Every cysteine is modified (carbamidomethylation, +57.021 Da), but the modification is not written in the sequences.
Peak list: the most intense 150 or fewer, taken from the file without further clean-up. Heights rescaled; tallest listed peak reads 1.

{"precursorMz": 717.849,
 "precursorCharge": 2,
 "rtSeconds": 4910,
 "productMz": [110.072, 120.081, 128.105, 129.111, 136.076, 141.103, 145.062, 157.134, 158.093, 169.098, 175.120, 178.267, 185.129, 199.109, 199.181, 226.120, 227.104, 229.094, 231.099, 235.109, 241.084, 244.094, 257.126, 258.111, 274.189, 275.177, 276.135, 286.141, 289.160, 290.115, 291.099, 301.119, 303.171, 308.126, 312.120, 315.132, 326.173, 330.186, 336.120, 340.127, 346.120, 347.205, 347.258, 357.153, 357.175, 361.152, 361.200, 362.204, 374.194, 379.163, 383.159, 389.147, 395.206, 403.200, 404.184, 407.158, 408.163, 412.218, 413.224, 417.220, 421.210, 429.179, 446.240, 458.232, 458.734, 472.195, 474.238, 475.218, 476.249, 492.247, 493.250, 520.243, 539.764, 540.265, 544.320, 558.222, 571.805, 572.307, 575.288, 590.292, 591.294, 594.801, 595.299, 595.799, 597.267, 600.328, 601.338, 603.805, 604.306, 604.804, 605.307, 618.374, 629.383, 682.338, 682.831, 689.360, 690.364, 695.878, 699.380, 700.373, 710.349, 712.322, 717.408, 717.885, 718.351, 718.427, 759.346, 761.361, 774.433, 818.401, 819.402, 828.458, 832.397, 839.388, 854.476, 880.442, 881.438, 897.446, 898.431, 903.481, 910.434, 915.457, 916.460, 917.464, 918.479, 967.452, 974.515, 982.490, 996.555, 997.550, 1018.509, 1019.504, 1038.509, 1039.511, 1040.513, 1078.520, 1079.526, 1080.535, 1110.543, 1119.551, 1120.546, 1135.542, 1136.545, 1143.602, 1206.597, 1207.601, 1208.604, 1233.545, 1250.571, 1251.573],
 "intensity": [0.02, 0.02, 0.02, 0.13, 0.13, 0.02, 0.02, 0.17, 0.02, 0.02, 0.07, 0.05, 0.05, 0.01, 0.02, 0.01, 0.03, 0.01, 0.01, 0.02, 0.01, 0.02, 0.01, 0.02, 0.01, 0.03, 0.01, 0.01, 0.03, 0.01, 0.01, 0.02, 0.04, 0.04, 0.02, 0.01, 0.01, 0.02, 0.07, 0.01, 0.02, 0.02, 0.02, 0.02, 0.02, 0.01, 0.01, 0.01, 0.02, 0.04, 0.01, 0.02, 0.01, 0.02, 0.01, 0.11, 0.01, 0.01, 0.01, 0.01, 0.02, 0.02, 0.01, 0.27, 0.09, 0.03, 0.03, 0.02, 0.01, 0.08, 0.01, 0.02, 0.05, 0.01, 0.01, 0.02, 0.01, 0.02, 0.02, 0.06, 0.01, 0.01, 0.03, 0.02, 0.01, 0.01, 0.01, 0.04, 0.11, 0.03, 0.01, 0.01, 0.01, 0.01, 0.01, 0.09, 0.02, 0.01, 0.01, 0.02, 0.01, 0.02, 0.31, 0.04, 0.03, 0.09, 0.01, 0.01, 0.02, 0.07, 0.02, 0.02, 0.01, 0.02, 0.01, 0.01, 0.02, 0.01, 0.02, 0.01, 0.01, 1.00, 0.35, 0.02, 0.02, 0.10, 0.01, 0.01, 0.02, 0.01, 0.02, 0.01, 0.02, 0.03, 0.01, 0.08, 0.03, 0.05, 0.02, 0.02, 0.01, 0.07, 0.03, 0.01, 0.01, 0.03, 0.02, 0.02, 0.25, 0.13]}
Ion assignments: 175.120 (y1) | 347.205 (y3) | 476.249 (y4) | 590.292 (y5) | 689.360 (y6) | 818.401 (y7) | 915.457 (y8) | 458.232 (y8²⁺) | 1078.520 (y9) | 539.764 (y9²⁺) | 1135.542 (y10) | 1250.571 (y11) | 185.129 (b2) | 357.175 (b4) | 520.243 (b5) | 158.093 (y1-NH3) | 897.446 (y8-H2O) | 898.431 (y8-NH3) | 1233.545 (y11-NH3) | 157.134 (a2) | 492.247 (a5) | 199.109 (int PE-CO) | 227.104 (int PE) | 244.094 (int NE) | 286.141 (int LN(deam)G) | 315.132 (int NEA) | 326.173 (int PEV) | 336.120 (int N(deam)GY) | 136.076 (imm(Y)) | 458.734 (y8²⁺ iso1) | 493.250 (a5 iso1) | 540.265 (y9²⁺ iso1) | 591.294 (y5 iso1) | 690.364 (y6 iso1) | 819.402 (y7 iso1) | 916.460 (y8 iso1) | 917.464 (y8 iso2) | 1079.526 (y9 iso1) | 1136.545 (y10 iso1) | 1251.573 (y11 iso1)
Peptide call: ALN(deam)GYPEVNEATR (prob. 99%)
Molecular formula: C61H95N17O23
Bonds covered: 10 of 12
Protein match: Transcriptional regulator protein, LacI family (aglR, Q2KCC5)
Taxon: Rhizobium etli
Observed mass: 1433.683 Da

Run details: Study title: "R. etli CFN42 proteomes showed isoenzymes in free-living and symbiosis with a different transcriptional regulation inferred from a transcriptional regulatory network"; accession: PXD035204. Organism of origin: Rhizobium etli CFN 42. Experimental condition: strain: CFN42; material: bacteroids from root nodules; setting: symbiosis with Phaseolus vulgaris; time: 18 days post-inoculation. Enzymatic digestion was performed using trypsin. Acquired on LTQ with HCD.